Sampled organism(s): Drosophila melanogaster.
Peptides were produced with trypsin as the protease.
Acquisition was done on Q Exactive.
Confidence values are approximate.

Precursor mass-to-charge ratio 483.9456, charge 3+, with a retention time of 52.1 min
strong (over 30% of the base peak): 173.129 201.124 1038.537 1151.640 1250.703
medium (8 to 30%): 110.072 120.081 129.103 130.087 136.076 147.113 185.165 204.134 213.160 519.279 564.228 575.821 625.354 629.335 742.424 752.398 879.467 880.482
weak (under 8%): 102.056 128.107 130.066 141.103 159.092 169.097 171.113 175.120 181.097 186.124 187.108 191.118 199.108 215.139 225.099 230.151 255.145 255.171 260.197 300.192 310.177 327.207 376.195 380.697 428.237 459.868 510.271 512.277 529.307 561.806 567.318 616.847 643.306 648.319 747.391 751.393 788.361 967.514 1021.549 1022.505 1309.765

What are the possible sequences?
SLVLASHLGRPDGK 99%

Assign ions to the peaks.
110.072 immonium H, 129.103 y1-H2O, 130.087 y1-NH3, 147.113 y1, 171.113 internal LG, 173.129 a2, 185.165 internal LV-CO, 186.124 y2-H2O, 187.108 y2-NH3, 201.124 b2, 204.134 y2, 213.160 internal LV, 225.099 internal SH, 300.192 b3, 510.271 y10-H2O²⁺, 519.279 y10²⁺, 575.821 y11²⁺, 616.847 y12-NH3²⁺, 625.354 y12²⁺, 629.335 y6, 742.424 y7